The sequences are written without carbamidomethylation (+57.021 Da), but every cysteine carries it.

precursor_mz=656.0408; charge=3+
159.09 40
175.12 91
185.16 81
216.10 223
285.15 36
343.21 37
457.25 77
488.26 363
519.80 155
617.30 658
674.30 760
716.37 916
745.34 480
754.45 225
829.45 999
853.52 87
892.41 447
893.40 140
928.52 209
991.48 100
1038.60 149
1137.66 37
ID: GLKVGDALVNAVIVEAQNR (high, 90%)
Modifications: none
Precursor mass error: -0.1 ppm
Matched intensity: 62%
Backbone bonds with an ion: 8 of 18
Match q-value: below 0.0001
Protein match: Acetyltransferase, GNAT family (PP_4018, Q88FR5)
Residues: 79-97
Measured neutral mass: 1965.101 Da
Peak assignments:
| m/z | ion |
|---|---|
| 175.12 | y1 |
| 488.26 | y4 |
| 617.30 | y5 |
| 716.37 | y6 |
| 829.45 | y7 |
| 928.52 | y8 |
| 754.45 | b8 |
| 853.52 | b9 |
| 1038.60 | b11 |
| 519.80 | b11(2+) |
| 1137.66 | b12 |
| 285.15 | internal VNA |
Likely co-fragmented peptide: SGAIWYTPVVFAGCNPAR (3+, m/z 655.99): b3 216.10, y3 343.21, y4 457.25, y6 674.30, y7 745.34, y8 892.41, y9 991.48

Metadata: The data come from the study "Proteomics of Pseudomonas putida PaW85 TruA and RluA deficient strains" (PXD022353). This one is from Pseudomonas putida KT2440. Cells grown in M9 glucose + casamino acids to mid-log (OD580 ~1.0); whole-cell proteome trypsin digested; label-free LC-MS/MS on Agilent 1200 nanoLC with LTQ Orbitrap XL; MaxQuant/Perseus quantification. Digest: trypsin. Analysis was carried out on LTQ Orbitrap XL.